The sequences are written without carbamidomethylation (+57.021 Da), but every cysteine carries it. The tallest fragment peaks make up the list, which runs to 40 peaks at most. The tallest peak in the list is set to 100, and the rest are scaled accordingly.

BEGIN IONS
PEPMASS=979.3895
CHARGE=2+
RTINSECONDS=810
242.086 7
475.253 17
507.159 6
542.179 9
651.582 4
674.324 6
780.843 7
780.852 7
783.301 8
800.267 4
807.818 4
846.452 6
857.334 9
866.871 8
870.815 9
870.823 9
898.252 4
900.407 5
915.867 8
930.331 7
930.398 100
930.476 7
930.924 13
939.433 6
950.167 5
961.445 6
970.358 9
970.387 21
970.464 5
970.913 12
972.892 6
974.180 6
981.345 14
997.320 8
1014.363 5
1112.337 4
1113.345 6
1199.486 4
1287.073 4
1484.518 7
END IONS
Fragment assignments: 475.253 [y5], 542.179 [b7-H3PO4], 800.267 [b9-H3PO4], 857.334 [b19-H3PO4^2], 870.815 [b18^2], 898.252 [b9], 930.398 [p-H3PO4^2], 961.445 [y10], 970.387 [p-H2O^2], 997.320 [b10], 1014.363 [b11-H3PO4], 1112.337 [b11], 1199.486 [b13-H3PO4]
Best candidate: GAGDGS(ph)DEEVDGKADGAEAK, 80%
Measured neutral mass: 1956.764 Da

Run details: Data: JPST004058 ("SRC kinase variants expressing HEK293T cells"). Sample source (organism): Homo sapiens. Experimental condition: strain: HEK293T; material: cell lysate; extract: TiO2 phosphopeptide enrichment; genotype: GFP only (control). The proteins had been digested by trypsin.